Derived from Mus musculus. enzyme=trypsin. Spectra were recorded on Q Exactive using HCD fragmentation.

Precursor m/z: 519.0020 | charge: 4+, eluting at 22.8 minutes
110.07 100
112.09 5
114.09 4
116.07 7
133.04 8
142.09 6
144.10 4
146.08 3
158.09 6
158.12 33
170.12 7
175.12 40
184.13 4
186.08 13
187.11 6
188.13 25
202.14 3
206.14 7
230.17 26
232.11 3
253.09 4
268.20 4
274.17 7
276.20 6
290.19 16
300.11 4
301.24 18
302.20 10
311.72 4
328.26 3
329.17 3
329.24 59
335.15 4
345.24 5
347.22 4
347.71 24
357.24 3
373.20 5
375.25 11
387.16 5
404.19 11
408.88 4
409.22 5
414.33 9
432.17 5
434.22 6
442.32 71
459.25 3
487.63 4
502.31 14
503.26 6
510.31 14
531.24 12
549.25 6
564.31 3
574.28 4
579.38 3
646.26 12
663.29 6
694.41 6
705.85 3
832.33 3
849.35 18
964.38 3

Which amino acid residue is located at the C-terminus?
Arginine [R].

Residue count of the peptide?
It contains 15 residues.

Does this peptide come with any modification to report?
Yes, it has a TMT 6/10/11-plex tag on the N-terminus, carbamidomethylation on C6, deamidation on N8 and carbamidomethylation on C11.

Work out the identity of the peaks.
{"imm. H": 110.07, "imm. R-NH3": 112.09, "imm. C(cam)": 133.04, "y1-NH3": 158.09, "y1": 175.12, "intact tag": 230.17, "internal-HD": 253.09, "b3++": 290.19, "a1": 301.24, "b1": 329.24, "b4++": 347.71, "y3-NH3": 387.16, "y3": 404.19, "b8+++": 408.88, "b8+++ isotope": 409.22, "a2": 414.33, "internal-C(+57.02)RN(+0.98)": 432.17, "b2": 442.32, "y4": 503.26, "internal-DVC(+57.02)R": 531.24, "b3": 579.38, "y5-NH3": 646.26, "y5": 663.29, "b4": 694.41, "b10++": 705.85, "y7-NH3": 832.33, "y7": 849.35, "y8": 964.38}

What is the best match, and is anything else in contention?
(+229.16)-VIHDVC(+57.02)RN(+0.98)GEC(+57.02)VNDR (firm, 99%)